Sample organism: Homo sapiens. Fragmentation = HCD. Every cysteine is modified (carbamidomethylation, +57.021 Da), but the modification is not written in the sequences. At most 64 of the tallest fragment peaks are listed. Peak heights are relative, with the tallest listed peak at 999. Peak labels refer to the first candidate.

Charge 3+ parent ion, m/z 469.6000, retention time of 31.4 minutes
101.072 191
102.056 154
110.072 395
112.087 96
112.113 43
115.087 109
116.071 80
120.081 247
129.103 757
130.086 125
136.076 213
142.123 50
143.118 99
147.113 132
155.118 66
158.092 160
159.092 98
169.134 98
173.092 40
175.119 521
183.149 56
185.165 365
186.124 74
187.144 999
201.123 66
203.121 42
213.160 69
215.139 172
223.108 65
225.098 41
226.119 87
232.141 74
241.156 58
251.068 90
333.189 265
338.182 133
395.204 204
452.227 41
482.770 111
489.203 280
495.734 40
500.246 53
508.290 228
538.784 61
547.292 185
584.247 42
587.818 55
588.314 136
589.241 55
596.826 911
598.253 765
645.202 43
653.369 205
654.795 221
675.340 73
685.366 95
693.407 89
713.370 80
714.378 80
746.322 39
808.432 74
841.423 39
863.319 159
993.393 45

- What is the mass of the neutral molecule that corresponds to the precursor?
  Multiplying (m/z − 1.00728) by 3 gives a neutral mass of 1405.778 Da.

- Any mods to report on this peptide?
  No modifications to list.

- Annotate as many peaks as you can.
  187.14 (a2); 596.83 (y10²⁺); 175.12 (y1); 185.17 (internal LV-CO); 508.29 (y4); 136.08 (Imm-Y); 653.37 (y11²⁺); 395.20 (y3); 547.29 (y9²⁺); 215.14 (b2); 158.09 (y1-NH3); 102.06 (Imm-E); 482.77 (y8²⁺); 112.09 (Imm-R-NH3); 693.41 (y6); 714.38 (b6); 186.12 (internal GK); 232.14 (y2); 808.43 (y7); 213.16 (internal LV); 538.78 (y9-NH3²⁺); 587.82 (y10-H2O²⁺); 500.25 (internal VERD)

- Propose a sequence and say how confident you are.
  TLVERDGKLYGR
Estimated confidence: firm
Could also be: n/a